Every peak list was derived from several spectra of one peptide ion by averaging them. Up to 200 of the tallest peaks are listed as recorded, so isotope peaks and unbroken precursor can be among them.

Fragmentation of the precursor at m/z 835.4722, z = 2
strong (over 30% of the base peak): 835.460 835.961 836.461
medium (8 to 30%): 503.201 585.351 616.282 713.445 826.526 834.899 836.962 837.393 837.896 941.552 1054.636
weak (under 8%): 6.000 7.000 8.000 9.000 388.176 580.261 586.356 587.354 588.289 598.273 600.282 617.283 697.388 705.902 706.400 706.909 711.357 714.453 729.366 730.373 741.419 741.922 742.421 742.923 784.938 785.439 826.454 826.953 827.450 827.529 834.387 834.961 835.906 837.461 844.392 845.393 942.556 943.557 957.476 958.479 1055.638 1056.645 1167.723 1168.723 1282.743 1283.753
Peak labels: 585.35: y5; 713.45: y6; 826.53: y7; 941.55: y8; 1054.64: y9; 1167.72: y10; 1282.74: y11; 705.90: y12^2+; 741.42: y13^2+; 784.94: y14^2+; 388.18: b4; 503.20: b5; 616.28: b6; 729.37: b7; 844.39: b8; 957.48: b9; 697.39: y12-17^2+; 598.27: b6-18; 711.36: b7-18; 588.29: a6; 826.45: precursor-18^2+; 826.95: precursor-17^2+; 835.46: precursor^2+; 586.36: y5 iso1; 587.35: y5 iso2; 617.28: b6 iso1; 706.40: y12^2+ iso1; 706.91: y12^2+ iso2; 714.45: y6 iso1; 730.37: b7 iso1; 741.92: y13^2+ iso1; 742.42: y13^2+ iso2; 742.92: y13^2+ iso3; 785.44: y14^2+ iso1; 827.45: precursor-17^2+ iso1; 827.53: y7 iso1; 835.96: precursor^2+ iso1; 836.46: precursor^2+ iso2; 836.96: precursor^2+ iso3; 845.39: b8 iso1; 942.56: y8 iso1; 943.56: y8 iso2; 958.48: b9 iso1; 1055.64: y9 iso1; 1056.65: y9 iso2; 1168.72: y10 iso1; 1283.75: y11 iso1
Rank 1: TSAQDIIN[Deamidated]LKPLIDK
Probability: 99%
Mods: deamidation on N8 | Backbone bonds with an ion: 10 of 14 | Order taken from the database: P11-K15

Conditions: In terms of species, the sample is from Zea mays. Spectra were acquired by CID fragmentation.